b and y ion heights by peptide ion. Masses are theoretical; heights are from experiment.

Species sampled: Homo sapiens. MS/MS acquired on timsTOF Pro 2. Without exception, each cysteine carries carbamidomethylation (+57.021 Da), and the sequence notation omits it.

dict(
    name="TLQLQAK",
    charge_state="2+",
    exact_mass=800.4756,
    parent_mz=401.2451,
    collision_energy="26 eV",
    ions=[(218.150, 100.00, "y2+"), (343.198, 98.44, "b3+"), (584.340, 73.63, "b5+"), (459.293, 66.65, "y4+"), (587.351, 61.23, "y5+"), (700.435, 58.94, "y6+"), (346.208, 48.83, "y3+"), (456.282, 35.67, "b4+")]
)

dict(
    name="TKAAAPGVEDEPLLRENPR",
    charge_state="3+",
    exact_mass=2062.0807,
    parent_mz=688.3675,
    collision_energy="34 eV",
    ions=[(917.476, 100.00, "y17++"), (810.921, 90.92, "y14++"), (562.315, 81.20, "y9++"), (230.150, 77.20, "b2+"), (881.958, 76.17, "y16++"), (846.439, 43.63, "y15++"), (299.171, 36.23, "b7++"), (497.793, 35.57, "y8++"), (762.394, 28.86, "y13++"), (940.473, 26.17, "b10+"), (443.261, 25.17, "b5+"), (684.349, 24.83, "y11++"), (515.257, 23.83, "y4+"), (386.215, 22.81, "y3+"), (733.884, 22.81, "y12++"), (301.187, 22.49, "b3+"), (619.828, 22.49, "y10++"), (372.224, 16.11, "b4+"), (597.336, 11.41, "b7+"), (994.579, 6.04, "y8+"), (1123.622, 3.36, "y9+")]
)

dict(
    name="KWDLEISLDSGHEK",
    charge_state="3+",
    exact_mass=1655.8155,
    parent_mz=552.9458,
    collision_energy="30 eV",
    ions=[(672.295, 100.00, "y6+"), (622.812, 62.60, "b11++"), (557.268, 56.54, "y5+"), (872.411, 53.03, "y8+"), (785.419, 41.75, "b6+"), (470.236, 33.03, "y4+"), (785.379, 32.18, "y7+"), (672.335, 31.30, "b5+"), (430.208, 30.44, "b3+"), (1114.537, 25.22, "y10+"), (1244.616, 25.22, "b11+"), (543.293, 24.35, "b4+")]
)

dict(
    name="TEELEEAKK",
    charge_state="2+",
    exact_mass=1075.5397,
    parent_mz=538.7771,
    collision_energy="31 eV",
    ions=[(604.330, 100.00, "y5+"), (475.287, 94.58, "y4+"), (231.098, 89.21, "b2+"), (360.140, 87.84, "b3+"), (846.457, 62.16, "y7+"), (717.414, 39.18, "y6+")]
)

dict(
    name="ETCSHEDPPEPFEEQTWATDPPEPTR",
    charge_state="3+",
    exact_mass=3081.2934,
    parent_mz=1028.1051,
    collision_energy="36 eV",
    ions=[(859.289, 100.00, "b7+"), (348.687, 90.82, "y6++"), (1085.937, 83.98, "b18++"), (1112.513, 81.69, "y19++"), (373.219, 75.59, "y3+"), (585.283, 57.28, "y10++"), (1193.974, 51.90, "b20++"), (811.394, 50.39, "y7+"), (1136.460, 49.61, "b19++"), (842.825, 44.26, "b14++"), (957.378, 44.26, "b16++"), (696.367, 38.94, "y6+"), (1063.987, 35.89, "y18++"), (1355.548, 29.76, "b23++"), (912.442, 23.67, "y8+"), (950.939, 22.90, "y16++"), (1279.490, 22.90, "b11+"), (1182.437, 13.75, "b10+")]
)

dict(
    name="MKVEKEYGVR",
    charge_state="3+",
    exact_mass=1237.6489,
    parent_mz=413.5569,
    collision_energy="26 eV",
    ions=[(751.410, 100.00, "y6+"), (623.315, 63.87, "y5+"), (880.452, 62.06, "y7+"), (554.311, 51.03, "y9++"), (331.209, 44.24, "y3+"), (359.211, 28.27, "b3+"), (979.521, 21.98, "y8+"), (494.272, 14.14, "y4+"), (274.187, 13.88, "y2+"), (488.254, 13.88, "b4+"), (745.391, 12.30, "b6+"), (490.264, 6.02, "y8++")]
)

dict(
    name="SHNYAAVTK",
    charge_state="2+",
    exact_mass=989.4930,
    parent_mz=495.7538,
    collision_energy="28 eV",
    ions=[(644.279, 100.00, "b6+"), (225.098, 42.26, "b2+"), (489.303, 31.62, "y5+"), (573.242, 29.57, "b5+"), (766.409, 26.81, "y7+"), (743.347, 25.44, "b7+"), (339.141, 23.02, "b3+"), (652.366, 22.00, "y6+"), (502.204, 19.93, "b4+"), (347.229, 19.24, "y3+"), (418.266, 17.19, "y4+"), (248.160, 7.90, "y2+")]
)